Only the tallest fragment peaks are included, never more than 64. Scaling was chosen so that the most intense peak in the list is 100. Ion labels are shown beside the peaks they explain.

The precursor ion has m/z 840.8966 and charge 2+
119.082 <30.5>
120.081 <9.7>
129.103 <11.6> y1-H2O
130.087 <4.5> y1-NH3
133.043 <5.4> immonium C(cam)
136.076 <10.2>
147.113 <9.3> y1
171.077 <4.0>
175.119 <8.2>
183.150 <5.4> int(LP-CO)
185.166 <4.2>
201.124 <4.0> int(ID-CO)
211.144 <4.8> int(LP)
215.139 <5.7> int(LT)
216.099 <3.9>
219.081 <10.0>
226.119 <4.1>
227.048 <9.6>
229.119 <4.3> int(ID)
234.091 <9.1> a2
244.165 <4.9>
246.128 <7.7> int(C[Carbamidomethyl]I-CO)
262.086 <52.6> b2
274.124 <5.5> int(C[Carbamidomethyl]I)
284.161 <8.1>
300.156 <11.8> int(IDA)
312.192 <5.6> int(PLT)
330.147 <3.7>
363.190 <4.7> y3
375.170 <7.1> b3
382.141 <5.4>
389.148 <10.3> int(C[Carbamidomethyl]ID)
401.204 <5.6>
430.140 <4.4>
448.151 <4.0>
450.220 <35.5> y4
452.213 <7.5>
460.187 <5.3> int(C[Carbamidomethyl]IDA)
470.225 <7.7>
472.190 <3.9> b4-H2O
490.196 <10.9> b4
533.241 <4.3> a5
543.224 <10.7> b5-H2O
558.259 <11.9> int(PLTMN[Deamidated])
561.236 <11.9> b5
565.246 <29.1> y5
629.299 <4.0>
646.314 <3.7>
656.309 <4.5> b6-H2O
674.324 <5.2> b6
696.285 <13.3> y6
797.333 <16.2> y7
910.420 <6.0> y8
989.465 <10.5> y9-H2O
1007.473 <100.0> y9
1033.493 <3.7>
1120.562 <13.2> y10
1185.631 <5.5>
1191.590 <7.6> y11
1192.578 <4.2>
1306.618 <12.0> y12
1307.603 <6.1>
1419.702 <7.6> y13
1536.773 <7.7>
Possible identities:
1. TC[Carbamidomethyl]IDALPLTMN[Deamidated]SSEK, 99%
Mass error: +2.4 ppm | Explained intensity: 73% | Cleavages seen: 12 of 14 | Source protein: Metalloreductase STEAP4 (STEAP4, Q687X5) | Location: 4-18 | Taxon: Homo sapiens | Order not shown by the fragments: T1-C2, S13-E14

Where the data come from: Organism(s): Homo sapiens. Recorded for this sample: material: cell line; strain: CAOV3. The peptides result from digestion with trypsin. Acquired with HCD fragmentation.